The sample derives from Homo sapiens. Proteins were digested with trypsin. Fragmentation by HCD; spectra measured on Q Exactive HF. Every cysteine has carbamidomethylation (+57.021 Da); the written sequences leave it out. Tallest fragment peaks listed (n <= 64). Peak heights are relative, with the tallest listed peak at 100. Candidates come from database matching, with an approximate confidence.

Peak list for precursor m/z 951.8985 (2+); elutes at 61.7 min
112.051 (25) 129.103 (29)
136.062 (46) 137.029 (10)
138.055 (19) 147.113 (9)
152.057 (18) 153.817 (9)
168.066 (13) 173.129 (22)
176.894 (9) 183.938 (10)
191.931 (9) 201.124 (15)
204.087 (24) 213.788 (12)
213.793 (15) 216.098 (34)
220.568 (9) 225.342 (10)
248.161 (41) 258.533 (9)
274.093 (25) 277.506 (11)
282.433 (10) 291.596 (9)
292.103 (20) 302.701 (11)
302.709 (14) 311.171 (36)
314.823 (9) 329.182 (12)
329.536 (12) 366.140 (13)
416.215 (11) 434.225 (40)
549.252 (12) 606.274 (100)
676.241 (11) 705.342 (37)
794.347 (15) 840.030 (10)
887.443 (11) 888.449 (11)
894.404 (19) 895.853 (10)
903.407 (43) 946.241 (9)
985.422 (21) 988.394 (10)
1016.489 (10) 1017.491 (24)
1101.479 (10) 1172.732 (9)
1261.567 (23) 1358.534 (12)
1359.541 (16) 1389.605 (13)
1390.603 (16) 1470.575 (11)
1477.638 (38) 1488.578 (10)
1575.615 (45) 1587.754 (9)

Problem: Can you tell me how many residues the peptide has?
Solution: The peptide is 17 residues long.

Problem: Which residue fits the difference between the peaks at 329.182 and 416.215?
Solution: The interval measures 87.033 and matches serine (S), residue mass 87.032.

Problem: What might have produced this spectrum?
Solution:
1. ISQSEDEES[Phospho]IVGDGETK: 99%

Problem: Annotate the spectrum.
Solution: 147.113 = y(1) +K, 248.161 = y(2) +T, 434.225 = y(4) +GE, 549.252 = y(5) +D, 606.274 = y(6) +G, 705.342 = y(7) +V, 985.422 = y(9) +S[Phospho]I, 1358.534 = y(12) +DEE, 201.124 = b(2) +IS, 329.182 = b(3) +Q, 416.215 = b(4) +S, 129.103 = y(1)-H2O, 887.443 = y(9)-H3PO4, 1016.489 = y(10)-H3PO4, 1389.605 = y(13)-H3PO4, 311.171 = b(3)-H2O, 173.129 = a(2), 888.449 = y(9)-H3PO4 M+1, 1359.541 = y(12) M+1, 1390.603 = y(13)-H3PO4 M+1